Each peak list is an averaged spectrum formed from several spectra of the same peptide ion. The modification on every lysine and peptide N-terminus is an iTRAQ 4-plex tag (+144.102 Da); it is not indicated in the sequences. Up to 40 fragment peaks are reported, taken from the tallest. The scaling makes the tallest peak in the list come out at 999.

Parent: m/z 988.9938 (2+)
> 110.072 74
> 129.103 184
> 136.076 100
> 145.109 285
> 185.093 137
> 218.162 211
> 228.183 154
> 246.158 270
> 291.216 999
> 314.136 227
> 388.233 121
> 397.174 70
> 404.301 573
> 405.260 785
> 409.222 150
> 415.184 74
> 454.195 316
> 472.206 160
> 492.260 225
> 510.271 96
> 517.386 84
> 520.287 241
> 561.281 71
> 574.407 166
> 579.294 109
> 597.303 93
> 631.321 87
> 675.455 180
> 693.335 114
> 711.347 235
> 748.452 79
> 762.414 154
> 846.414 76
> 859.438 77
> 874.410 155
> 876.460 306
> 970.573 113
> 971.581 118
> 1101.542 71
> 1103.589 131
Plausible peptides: {"TYTSNYNINLEDNK": "99%"}
Modified residues: only the fixed ones
Chemical formula: C80[13C]6H133N21[15N]2O30
Explained intensity: 67%
Residues whose order the peaks leave open: N7-I8, L10-E11
Assignments:
  291.216 y1
  405.260 y2
  520.287 y3
  762.414 y5
  876.460 y6
  1103.589 y8
  246.158 b1
  409.222 b2
  510.271 b3
  597.303 b4
  711.347 b5
  874.410 b6
  1101.542 b8
  388.233 y2-17
  631.321 y4-18
  859.438 y6-17
  492.260 b3-18
  579.294 b4-18
  693.335 b5-18
  218.162 a1
  846.414 a6
  472.206 internal NLED
  136.076 imm(Y)
  145.109 whole tag

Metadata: The sample was sourced from Plasmodium falciparum. Ions fragmented via HCD.